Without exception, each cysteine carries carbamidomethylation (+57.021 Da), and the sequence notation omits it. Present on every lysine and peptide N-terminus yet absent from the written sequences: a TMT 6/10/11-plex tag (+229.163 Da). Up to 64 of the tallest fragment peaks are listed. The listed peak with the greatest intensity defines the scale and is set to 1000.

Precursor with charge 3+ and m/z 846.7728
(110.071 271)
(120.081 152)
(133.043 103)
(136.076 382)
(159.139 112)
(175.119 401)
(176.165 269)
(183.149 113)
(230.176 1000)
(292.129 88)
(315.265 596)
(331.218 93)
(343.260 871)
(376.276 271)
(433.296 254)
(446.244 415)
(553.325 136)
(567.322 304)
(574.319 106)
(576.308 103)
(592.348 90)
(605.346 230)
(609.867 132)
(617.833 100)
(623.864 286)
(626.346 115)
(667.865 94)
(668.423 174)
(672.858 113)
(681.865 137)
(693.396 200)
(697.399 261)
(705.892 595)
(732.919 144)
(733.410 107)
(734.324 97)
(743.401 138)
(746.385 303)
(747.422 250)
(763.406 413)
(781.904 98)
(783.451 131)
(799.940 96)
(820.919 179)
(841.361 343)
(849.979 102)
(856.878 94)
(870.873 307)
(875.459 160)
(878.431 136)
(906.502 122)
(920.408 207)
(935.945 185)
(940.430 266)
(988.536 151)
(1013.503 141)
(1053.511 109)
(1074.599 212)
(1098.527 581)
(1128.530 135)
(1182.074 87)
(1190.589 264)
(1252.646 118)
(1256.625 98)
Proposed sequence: LPLDDDDDKIVGGYTCQR
Est. probability: 0.99
Calculated mass: 2537.2837 Da
Error: +5.0 ppm
Explained intensity: 43%
Bond coverage: 11 of 17
Protein: trypsin (Prss3b, Q9CPN9)
Position in protein: 16-33
Organism: Mus musculus
Neutral mass: 2537.297 Da
Residues whose order the peaks leave open: P2-D4, Y14-Q17
Peak annotations: 343.260 b(1); 315.265 a(1); 705.892 y(10)²⁺; 1098.527 y(17)²⁺; 763.406 y(11)²⁺; 175.119 y(1); 136.076 imm Y; 841.361 y(7); 940.430 y(8); 935.945 y(14)²⁺; 820.919 y(12)²⁺; 668.423 b(4); 1013.503 b(7); 743.401 b(9)²⁺; 878.431 y(13)²⁺; 1128.530 b(8); 783.451 b(5); 906.502 b(13)²⁺; 1053.511 y(9); 133.043 imm C(cam); 799.940 b(10)²⁺

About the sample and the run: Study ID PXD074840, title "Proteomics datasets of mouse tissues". The sample analysed here came from Mus musculus. The sample: strain: C57BL/6N; sex: male and female mixed in TMT set. The proteins had been digested by trypsin. MS2 spectra: HCD, acquired on Orbitrap Exploris 240.